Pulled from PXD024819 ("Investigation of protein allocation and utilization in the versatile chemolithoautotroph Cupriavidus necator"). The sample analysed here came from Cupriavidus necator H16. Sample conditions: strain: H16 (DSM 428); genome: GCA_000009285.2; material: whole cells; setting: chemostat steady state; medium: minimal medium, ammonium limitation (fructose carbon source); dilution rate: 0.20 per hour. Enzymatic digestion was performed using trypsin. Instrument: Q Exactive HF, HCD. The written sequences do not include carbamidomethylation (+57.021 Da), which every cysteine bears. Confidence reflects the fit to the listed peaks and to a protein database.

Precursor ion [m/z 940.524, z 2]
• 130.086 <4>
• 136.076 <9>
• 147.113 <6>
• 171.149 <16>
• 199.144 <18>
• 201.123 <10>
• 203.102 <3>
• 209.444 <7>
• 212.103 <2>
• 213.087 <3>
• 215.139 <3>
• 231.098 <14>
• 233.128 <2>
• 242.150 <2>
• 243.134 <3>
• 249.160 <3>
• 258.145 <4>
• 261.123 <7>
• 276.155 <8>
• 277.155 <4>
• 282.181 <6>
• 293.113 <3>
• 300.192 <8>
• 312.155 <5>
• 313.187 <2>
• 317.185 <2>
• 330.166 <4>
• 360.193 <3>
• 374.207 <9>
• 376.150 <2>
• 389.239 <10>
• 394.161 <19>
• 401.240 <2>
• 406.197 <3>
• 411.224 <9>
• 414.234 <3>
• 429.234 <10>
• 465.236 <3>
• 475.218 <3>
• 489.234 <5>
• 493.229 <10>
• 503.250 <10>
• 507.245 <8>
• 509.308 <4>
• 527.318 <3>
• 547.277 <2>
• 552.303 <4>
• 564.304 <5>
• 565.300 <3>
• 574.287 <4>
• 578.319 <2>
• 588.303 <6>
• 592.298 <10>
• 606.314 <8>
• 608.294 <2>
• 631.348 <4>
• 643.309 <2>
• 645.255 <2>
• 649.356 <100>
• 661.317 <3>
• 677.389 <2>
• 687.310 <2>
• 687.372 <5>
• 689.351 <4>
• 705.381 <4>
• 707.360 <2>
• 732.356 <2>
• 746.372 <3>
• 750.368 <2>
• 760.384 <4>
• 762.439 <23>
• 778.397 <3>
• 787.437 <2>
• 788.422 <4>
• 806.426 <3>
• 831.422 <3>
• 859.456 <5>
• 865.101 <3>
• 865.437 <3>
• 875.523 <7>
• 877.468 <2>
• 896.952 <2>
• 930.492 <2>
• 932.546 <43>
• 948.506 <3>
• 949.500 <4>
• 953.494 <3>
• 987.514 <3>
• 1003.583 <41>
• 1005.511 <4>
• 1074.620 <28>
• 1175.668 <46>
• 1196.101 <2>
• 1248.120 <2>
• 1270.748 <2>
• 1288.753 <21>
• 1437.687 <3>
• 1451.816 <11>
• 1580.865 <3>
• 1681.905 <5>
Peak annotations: y1 +K = 147.113, y2 +E = 276.155, y3 +L = 389.239, y4 +Y = 552.303, y5 +P = 649.356, y6 +L = 762.439, y7 +L = 875.523, y8 +G = 932.546, y9 +A = 1003.583, y10 +A = 1074.620, y11 +T = 1175.668, y12 +L = 1288.753, y13 +Y = 1451.816, y14 +E = 1580.865, y15 +T = 1681.905, b2 +VV = 199.144, b3 +T = 300.192, b4 +E = 429.234, b5 +Y = 592.298, b6 +L = 705.381, b7 +T = 806.426, b8 +A = 877.468, b9 +A = 948.506, y1-NH3 = 130.086, y2-H2O = 258.145, y5-H2O = 631.348, y12-H2O = 1270.748, b3-H2O = 282.181, b4-H2O = 411.224, b5-H2O = 574.287, b6-H2O = 687.372, b7-H2O = 788.422, b8-H2O = 859.456, b9-H2O = 930.492, b10-H2O = 987.514, a2 = 171.149, a4 = 401.240, a5 = 564.304, a6 = 677.389, int(VT) = 201.123, int(TE-CO) = 203.102, int(TE-H2O) = 213.087, int(LT) = 215.139, int(TE) = 231.098, int(PY-CO) = 233.128, int(AGL) = 242.150, int(LE) = 243.134, int(YL-CO) = 249.160, int(PY) = 261.123, int(YL) = 277.155, int(EY) = 293.113, int(VTE-H2O) = 312.155, int(AAGL) = 313.187, int(VTE) = 330.166, int(LPY) = 374.207, int(TEY-H2O) = 376.150, int(TEY) = 394.161, int(EYL) = 406.197, int(VTEY) = 493.229, int(PYLE) = 503.250, int(TEYL) = 507.245, immonium Y = 136.076
Sequences that fit: {"VVTEYLTAAGLLPYLEK": "99%"}
PTMs: none
Chemical formula: C89H142N18O26
Calculated monoisotopic mass: 1879.0343 Da
Intensity explained: 84%
Backbone bonds with an ion: 15 of 16
Order not fixed by the main ion series: none